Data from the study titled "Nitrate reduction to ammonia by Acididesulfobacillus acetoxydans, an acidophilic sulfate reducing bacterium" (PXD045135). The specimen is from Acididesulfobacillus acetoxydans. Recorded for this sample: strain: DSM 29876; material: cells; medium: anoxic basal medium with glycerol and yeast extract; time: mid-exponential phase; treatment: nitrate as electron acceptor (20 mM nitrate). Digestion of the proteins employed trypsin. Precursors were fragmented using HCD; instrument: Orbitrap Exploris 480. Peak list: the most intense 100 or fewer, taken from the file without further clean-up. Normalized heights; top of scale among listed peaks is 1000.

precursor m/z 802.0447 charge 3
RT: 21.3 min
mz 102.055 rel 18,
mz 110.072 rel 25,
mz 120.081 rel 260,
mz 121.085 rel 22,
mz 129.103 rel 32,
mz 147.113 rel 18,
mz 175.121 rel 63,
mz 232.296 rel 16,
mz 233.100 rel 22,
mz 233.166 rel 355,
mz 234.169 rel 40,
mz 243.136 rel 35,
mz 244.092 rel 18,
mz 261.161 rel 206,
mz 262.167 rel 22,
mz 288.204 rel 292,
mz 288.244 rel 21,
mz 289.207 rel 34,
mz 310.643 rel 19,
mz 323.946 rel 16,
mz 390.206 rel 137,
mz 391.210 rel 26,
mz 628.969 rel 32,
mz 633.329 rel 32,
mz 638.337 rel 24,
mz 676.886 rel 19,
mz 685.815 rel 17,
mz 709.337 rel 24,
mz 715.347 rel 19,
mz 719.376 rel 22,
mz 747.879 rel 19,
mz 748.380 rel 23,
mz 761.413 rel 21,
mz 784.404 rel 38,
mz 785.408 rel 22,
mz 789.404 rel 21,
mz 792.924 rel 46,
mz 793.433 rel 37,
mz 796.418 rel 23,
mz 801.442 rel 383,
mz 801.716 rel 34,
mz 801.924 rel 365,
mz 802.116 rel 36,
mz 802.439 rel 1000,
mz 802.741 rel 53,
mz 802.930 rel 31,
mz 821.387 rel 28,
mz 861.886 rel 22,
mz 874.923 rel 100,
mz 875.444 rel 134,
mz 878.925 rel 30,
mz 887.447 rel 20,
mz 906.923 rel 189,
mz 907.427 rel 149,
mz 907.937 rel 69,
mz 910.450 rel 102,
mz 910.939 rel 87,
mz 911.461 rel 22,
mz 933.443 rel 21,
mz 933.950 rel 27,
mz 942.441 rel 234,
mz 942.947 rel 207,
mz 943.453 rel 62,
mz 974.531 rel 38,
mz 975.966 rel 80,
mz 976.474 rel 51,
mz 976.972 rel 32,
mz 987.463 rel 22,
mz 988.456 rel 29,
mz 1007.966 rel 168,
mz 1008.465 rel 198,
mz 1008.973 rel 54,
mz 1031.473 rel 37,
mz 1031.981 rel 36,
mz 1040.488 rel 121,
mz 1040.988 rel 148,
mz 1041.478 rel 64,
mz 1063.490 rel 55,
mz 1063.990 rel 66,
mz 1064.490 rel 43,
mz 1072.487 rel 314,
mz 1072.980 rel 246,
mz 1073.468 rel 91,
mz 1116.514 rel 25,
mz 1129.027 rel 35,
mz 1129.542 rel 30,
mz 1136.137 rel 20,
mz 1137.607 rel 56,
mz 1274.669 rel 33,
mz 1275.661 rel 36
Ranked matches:
#1 FLEMAGNM[Oxidation]GYHYVNKTEDIR - 0.99
Modifications: oxidation on M8
Intensity explained: 62%
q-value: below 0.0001
Source protein: FAD-dependent pyridine nucleotide-disulfide oxidoreductase (DEACI_0789, A0A8S0WHM5)
Position in protein: 232-251
Residues the ladder does not order: G6-N7, T16-D18
Explained peaks: {"102.055": "imm. E", "110.072": "imm. H", "120.081": "imm. F", "121.085": "imm. F iso1", "175.121": "y1", "233.166": "a2", "234.169": "a2 iso1", "243.136": "int. LE", "261.161": "b2", "262.167": "b2 iso1", "288.204": "y2", "289.207": "y2 iso1", "390.206": "b3", "391.210": "b3 iso1", "633.329": "y5", "719.376": "y11++", "747.879": "y12++", "748.380": "y12++ iso1", "761.413": "y6", "821.387": "y13++", "874.923": "y15-CH4SO++", "875.444": "y7", "906.923": "y15++", "907.427": "y15++ iso1", "907.937": "y15++ iso2", "910.450": "y16-CH4SO++", "933.443": "y16-H2O++", "933.950": "y16-H2O++ iso1", "942.441": "y16++", "942.947": "y16++ iso1", "943.453": "y16++ iso2", "974.531": "y8", "975.966": "y17-CH4SO++", "976.474": "y17-CH4SO++ iso1", "976.972": "y17-CH4SO++ iso2", "1007.966": "y17++", "1008.465": "y17++ iso1", "1008.973": "y17++ iso2", "1040.488": "y18-CH4SO++", "1040.988": "y18-CH4SO++ iso1", "1063.490": "y18-H2O++", "1063.990": "y18-H2O++ iso1", "1064.490": "y18-H2O++ iso2", "1072.487": "y18++", "1072.980": "y18++ iso1", "1129.027": "y19++", "1137.607": "y9", "1274.669": "y10", "1275.661": "y10 iso1"}